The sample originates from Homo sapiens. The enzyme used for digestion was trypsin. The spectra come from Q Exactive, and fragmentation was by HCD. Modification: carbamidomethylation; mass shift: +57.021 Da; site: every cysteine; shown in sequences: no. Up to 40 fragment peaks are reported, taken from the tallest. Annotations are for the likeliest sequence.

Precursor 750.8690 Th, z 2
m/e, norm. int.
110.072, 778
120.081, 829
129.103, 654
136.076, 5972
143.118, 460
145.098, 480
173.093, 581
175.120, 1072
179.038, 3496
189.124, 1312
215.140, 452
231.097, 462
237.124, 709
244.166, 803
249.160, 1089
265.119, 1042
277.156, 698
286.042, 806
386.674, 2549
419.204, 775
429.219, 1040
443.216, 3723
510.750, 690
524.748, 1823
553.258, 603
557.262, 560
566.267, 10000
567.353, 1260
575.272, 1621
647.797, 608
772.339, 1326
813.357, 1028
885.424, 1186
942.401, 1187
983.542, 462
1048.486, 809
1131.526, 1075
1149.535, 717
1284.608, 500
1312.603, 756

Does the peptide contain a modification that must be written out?
No, nothing to report.

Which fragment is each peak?
y2 at 189.124 | b3 at 419.204 | b6 at 772.339 | b6^2 at 386.674 | b7 at 885.424 | b7^2 at 443.216 | b8 at 1048.486 | b8^2 at 524.748 | b9 at 1149.535 | b9^2 at 575.272 | b10 at 1312.603 | b9-H2O at 1131.526 | b9-H2O^2 at 566.267 | b10-H2O^2 at 647.797 | a10 at 1284.608 | int. YT-CO at 237.124 | int. IY-CO at 249.160 | int. YT at 265.119 | int. IY at 277.156 | H immonium at 110.072 | F immonium at 120.081 | Y immonium at 136.076

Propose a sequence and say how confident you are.
RFDHSEIYTYIG, probable

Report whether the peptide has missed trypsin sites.
1 altogether: after R1.

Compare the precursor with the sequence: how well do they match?
Calculation gives m/z 750.8595, hence an error of +12.6 ppm.

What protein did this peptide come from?
Unconventional myosin-Ib (MYO1B, O43795), residues 38 to 49.